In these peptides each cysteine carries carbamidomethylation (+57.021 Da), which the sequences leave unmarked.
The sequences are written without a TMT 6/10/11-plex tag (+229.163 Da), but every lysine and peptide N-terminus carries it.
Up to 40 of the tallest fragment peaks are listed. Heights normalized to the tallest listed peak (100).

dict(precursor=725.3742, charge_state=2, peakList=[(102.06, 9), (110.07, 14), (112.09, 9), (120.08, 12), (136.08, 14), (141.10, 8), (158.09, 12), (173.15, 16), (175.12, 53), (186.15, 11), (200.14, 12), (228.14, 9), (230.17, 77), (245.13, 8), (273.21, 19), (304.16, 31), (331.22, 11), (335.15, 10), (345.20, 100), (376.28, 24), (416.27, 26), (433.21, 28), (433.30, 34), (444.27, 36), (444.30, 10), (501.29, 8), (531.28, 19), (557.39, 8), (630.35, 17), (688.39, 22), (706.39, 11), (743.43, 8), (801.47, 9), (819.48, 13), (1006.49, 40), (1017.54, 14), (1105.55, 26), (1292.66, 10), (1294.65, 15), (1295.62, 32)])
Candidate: DVPFLTDEER 50%; alternatively DVPFITDEER 50%
Mass alone cannot separate the I and L versions.
Precursor neutral mass: 1448.734 Da
Interpreted peaks for the leading candidate: 175.12 y_1, 304.16 y_2, 433.21 y_3, 1006.49 y_8, 1105.55 y_9, 345.20 b_1, 444.27 b_2, 688.39 b_4, 801.47 b_5, 1017.54 b_7, 158.09 y_1-NH3, 416.27 a_2, 245.13 internal PF, 102.06 imm(E), 112.09 imm(R-NH3), 120.08 imm(F), 230.17 cleaved tag

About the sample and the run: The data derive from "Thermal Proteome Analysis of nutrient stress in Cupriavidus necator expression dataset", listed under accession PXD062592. Species of origin: Cupriavidus necator H16. Recorded for this sample: strain: H16; material: cells. Peptides were produced with trypsin as the protease. Acquired on Q Exactive. Processing: isotope clusters collapsed and converted to charge 1; other peaks left as measured.